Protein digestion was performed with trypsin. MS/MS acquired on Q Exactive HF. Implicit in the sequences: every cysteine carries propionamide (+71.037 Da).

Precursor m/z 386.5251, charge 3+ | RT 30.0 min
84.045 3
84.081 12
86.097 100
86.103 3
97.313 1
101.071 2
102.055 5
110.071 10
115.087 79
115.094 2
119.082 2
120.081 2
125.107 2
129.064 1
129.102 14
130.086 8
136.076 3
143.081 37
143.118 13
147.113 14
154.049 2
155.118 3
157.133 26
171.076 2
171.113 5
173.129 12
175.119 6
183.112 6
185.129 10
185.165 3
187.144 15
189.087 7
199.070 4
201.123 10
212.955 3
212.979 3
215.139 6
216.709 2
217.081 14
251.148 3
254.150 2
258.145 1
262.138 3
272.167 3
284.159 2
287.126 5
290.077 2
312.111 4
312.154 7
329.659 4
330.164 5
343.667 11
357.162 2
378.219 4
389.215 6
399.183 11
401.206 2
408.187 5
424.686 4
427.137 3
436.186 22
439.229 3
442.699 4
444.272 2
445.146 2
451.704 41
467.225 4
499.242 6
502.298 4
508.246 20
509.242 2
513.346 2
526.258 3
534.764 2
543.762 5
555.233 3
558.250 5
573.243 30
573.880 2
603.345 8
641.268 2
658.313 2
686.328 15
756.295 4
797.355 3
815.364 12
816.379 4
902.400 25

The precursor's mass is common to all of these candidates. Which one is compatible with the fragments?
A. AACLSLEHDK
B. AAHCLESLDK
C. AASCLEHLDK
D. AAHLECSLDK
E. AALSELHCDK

Candidate E, AALSELHCDK. b and y ions that find a matching peak: 5 for A, 5 for B, 5 for C, 5 for D and 14 for E.

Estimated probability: 99%
Peak labels: {"86.097": "imm. L/I", "115.087": "a2+", "451.704": "y7++", "143.081": "b2+", "573.243": "y4+", "157.133": "int AL-CO", "902.400": "y7+", "436.186": "y3+", "508.246": "y8++", "686.328": "y5+", "147.113": "y1+", "217.081": "int SE", "129.102": "y1-H2O+", "84.081": "imm. K-NH3", "815.364": "y6+", "173.129": "int LS-CO", "399.183": "y6-H2O++", "343.667": "y5++", "201.123": "int LS", "185.129": "int AL", "110.071": "imm. H", "130.086": "y1-NH3+", "312.154": "int LSE-H2O", "189.087": "int SE-CO", "183.112": "int LS-H2O", "499.242": "y8-H2O++", "102.055": "imm. E", "330.164": "int LSE", "408.187": "y6++", "287.126": "y4++", "543.762": "y9++", "312.111": "int HC", "199.070": "int SE-H2O", "442.699": "y7-H2O++", "467.225": "int SELH", "251.148": "int LH", "555.233": "y4-H2O+", "797.355": "y6-H2O+", "427.137": "int HCD", "84.045": "imm. E-H2O", "262.138": "y2+", "534.764": "y9-H2O++", "290.077": "int CD"}